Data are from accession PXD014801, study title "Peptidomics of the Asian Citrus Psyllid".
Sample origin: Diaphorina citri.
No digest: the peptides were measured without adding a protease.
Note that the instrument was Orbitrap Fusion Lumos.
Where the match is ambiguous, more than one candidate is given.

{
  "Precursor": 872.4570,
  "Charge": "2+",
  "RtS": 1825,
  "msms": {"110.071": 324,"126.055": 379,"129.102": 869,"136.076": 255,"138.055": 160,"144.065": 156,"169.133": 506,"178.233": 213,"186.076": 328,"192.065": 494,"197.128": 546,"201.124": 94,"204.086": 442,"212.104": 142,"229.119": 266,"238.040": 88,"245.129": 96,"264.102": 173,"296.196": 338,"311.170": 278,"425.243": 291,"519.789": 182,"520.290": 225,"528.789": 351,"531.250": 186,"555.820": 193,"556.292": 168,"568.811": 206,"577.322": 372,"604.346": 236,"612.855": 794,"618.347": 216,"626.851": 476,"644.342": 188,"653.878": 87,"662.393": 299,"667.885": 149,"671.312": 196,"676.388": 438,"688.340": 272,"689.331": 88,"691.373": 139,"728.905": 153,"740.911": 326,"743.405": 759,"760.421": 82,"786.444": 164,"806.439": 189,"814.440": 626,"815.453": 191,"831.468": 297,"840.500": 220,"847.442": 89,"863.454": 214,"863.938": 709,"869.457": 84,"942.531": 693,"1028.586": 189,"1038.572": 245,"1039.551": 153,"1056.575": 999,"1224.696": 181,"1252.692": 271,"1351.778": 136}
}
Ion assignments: 1056.58 = b10, 743.41 = b7, 863.94 = parent-NH3++, 942.53 = b9, 814.44 = b8, 197.13 = internal PV, 169.13 = internal PV-CO, 626.85 = b12++, 676.39 = b13++, 577.32 = b11++, 528.79 = b10++, 296.20 = internal PVV, 740.91 = b14++, 425.24 = internal PVVE, 311.17 = internal NPV, 688.34 = y6, 1252.69 = b12, 229.12 = internal VE, 1038.57 = b10-H2O, 520.29 = b10-NH3++, 618.35 = b12-NH3++, 863.45 = parent-H2O++, 568.81 = b11-NH3++, 806.44 = b15++, 1028.59 = a10, 644.34 = b6, 531.25 = b5, 519.79 = b10-H2O++, 264.10 = y2, 786.44 = a8, 1039.55 = b10-NH3, 728.91 = y13++, 667.89 = b13-NH3++, 212.10 = internal NP, 1351.78 = b13, 201.12 = internal VE-CO
ID: ATDSRIVAKNPVVEMD-[-0.9840] (0.99)
Mods: amidation on the C-terminus | Theoretical neutral mass: 1742.8985 Da | Bond coverage: 12 of 15 | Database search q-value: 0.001 | Taxon: Diaphorina citri